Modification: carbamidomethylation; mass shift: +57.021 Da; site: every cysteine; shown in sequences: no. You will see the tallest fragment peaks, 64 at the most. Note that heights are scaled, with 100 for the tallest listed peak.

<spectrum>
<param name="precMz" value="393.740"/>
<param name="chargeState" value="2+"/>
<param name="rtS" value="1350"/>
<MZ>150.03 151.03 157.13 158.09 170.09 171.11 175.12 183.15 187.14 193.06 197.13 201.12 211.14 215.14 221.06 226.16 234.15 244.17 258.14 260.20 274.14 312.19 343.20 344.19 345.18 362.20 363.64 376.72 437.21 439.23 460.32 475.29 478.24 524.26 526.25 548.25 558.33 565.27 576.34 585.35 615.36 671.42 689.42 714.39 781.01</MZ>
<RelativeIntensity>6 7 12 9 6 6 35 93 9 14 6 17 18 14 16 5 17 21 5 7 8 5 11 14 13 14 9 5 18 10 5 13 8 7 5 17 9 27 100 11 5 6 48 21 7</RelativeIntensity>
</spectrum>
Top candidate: PITLQSK
P(correct): 99%
Molecular formula: C35H63N9O11
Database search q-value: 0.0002
Source protein: Flavocytochrome C sulfide dehydrogenase (dhsU, O66598)
Taxon: Aquifex aeolicus
Observed mass: 785.465 Da
Cleavage: one end was not made by the enzyme
Annotated peaks:
y2 234.15
y3 362.20
y4 475.29
y5 576.34
y6 689.42
b2 211.14
b3 312.19
y3-H2O 344.19
y3-NH3 345.18
y5-H2O 558.33
a2 183.15
int(IT-CO) 187.14
int(IT-H2O) 197.13
int(IT) 215.14
int(TLQ) 343.20

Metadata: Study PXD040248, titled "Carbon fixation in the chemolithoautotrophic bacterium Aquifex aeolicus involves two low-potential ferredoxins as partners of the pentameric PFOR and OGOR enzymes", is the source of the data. Sample: Aquifex aeolicus. enzyme=trypsin. Fragmentation by HCD; spectra measured on Q Exactive.